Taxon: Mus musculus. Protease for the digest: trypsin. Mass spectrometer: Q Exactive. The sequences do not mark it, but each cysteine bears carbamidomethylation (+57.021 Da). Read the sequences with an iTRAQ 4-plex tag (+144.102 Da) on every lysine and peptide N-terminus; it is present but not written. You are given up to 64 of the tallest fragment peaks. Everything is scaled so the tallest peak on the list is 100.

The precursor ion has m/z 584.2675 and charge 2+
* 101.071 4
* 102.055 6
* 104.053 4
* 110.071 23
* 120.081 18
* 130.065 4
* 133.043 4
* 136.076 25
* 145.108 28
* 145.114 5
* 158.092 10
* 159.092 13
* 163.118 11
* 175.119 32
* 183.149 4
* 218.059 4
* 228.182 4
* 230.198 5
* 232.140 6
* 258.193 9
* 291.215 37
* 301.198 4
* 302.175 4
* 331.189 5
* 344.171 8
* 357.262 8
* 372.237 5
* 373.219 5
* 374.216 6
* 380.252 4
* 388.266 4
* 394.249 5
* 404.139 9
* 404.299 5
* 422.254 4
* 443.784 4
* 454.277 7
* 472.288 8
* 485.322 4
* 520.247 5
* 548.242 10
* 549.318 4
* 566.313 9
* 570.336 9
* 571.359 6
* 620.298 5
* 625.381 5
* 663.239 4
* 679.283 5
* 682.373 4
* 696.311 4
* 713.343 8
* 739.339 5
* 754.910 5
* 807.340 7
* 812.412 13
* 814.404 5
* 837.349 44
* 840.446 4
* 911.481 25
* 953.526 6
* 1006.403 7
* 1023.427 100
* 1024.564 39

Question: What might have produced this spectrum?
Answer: WGCMQWR [99%]

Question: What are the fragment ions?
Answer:
101.07,Imm-Q
104.05,Imm-M
133.04,Imm-C(cam)
145.11,intact tag
158.09,y1-NH3
159.09,Imm-W
175.12,y1
331.19,b1
344.17,y2-NH3
520.25,a3
548.24,b3
620.30,y4
679.28,b4
807.34,b5
837.35,y6

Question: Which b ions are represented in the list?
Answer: b1, b3, b4 and b5.

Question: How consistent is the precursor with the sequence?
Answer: Computed m/z 584.2690, giving -2.6 ppm error.

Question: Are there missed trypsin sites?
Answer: Count: 0.